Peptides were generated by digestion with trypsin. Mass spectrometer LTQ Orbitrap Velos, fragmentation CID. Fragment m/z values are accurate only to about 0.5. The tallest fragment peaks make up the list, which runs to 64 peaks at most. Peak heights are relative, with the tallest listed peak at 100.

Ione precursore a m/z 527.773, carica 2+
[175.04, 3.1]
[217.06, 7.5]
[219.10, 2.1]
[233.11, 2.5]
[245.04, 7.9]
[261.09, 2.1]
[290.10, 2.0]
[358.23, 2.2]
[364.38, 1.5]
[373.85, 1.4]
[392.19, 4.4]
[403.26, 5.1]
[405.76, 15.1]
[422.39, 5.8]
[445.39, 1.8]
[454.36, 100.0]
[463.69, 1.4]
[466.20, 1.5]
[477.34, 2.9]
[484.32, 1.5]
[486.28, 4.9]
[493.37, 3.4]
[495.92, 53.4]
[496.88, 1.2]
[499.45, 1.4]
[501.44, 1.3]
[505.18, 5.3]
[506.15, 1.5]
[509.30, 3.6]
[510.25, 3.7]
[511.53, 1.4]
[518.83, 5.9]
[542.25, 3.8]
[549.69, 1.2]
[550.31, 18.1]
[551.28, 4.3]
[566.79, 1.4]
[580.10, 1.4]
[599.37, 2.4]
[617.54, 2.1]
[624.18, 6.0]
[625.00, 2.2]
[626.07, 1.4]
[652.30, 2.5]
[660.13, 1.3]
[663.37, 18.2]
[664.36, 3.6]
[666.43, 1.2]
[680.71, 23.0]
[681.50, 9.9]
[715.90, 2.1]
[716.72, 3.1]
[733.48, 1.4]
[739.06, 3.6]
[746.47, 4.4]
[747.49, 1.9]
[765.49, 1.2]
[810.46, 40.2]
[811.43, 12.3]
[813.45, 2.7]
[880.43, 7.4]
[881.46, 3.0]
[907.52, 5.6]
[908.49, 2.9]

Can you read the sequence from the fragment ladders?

At charge 2+, a precursor m/z of 527.773 gives a neutral mass of 1053.531 Da.

Here is the y series, read from the C-terminus and starting from water plus a proton (19.018):
y1 175.04: +156.02 = R
y3 403.26: +228.22 = maybe D + L/I, or E + V, or M + P, or N + N; order not shown
y4 550.31: +147.05 = a mass that would fit F, or M(+15.99)
y5 663.37: +113.06 = L/I
y6 810.46: +147.09 = F
y7 907.52: +97.06 = P
Taking the last y ion from MH+ leaves 147.02 = F

b-ion series, N-terminus onward, starting at 1.007 (a proton):
b2 245.04: +244.03 = maybe D + E, or F + P, or L/I + M, or M(+15.99) + P; order not shown
b3 392.19: +147.15 = F
b4 505.18: +112.99 = L/I
b5 652.30: +147.12 = a mass that would fit F, or M(+15.99)
b7 880.43: +228.13 = maybe D + L/I, or E + V, or M + P, or N + N; order not shown
From the last b ion to the whole peptide (MH+ - H2O): 156.10 = R

That gives FPFL<147.12><228.13>R; these steps do not settle the rest. L stands for leucine or isoleucine, which have the same mass.

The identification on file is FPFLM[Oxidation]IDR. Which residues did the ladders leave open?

147.12 = M[Oxidation] (calculated 147.035)
228.13 = ID (calculated 228.111)
The whole peptide comes to 1053.532 Da, against 1053.531 measured.

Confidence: almost certain, 99%
Peak annotations:
mz,ion
175.04,y1
217.06,a2
245.04,b2
392.19,b3
403.26,y3
405.76,y6^2+
454.36,y7^2+
477.34,a4
505.18,b4
506.15,b4 M+1
518.83,prec-H2O^2+
550.31,y4
551.28,y4 M+1
652.30,b5
663.37,y5
664.36,y5 M+1
810.46,y6
811.43,y6 M+1
880.43,b7
881.46,b7 M+1
907.52,y7
908.49,y7 M+1